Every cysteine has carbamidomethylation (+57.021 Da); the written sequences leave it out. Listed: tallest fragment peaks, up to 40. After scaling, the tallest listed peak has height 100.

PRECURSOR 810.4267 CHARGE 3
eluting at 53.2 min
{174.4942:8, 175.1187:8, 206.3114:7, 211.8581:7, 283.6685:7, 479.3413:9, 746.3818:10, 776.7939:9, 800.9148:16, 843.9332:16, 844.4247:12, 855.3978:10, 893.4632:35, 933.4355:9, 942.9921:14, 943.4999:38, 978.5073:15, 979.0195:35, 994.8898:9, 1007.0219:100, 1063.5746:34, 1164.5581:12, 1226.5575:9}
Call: SSQIGAVVSHQSSVIPDREYLR isolated at M+1
How sure: highly likely
Modifications: none
Molecular formula: C104H170N32O35
Monoisotopic mass: 2427.2506 Da
Matched intensity: 64%
Backbone bonds with an ion: 7 of 21
Taxon: Homo sapiens
Measured neutral mass: 2428.258 Da (M+1 peak)
Residues whose order the peaks leave open: S1-Q3, S9-L21
Interpreted peaks: 175.12: y1 | 843.93: y14 2+ | 893.46: y15 2+ | 942.99: y16 2+ | 943.50: y16 2+ isotope | 978.51: y17 2+ | 1007.02: y18 2+ | 1063.57: y19 2+ | 1164.56: b12-NH3

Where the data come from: The sample material stems from Homo sapiens. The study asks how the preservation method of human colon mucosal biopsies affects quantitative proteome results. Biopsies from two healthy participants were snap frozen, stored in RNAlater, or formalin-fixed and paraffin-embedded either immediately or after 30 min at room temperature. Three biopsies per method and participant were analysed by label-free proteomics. Sample conditions: material: colon mucosal biopsy (sigmoid colon); clinical group: healthy; treatment: snap frozen; time: 0 min before stabilization; method: label-free nanoLC-MS/MS, Q Exactive Plus, positive HCD. Digestion protease: trypsin. The fragments were produced by HCD.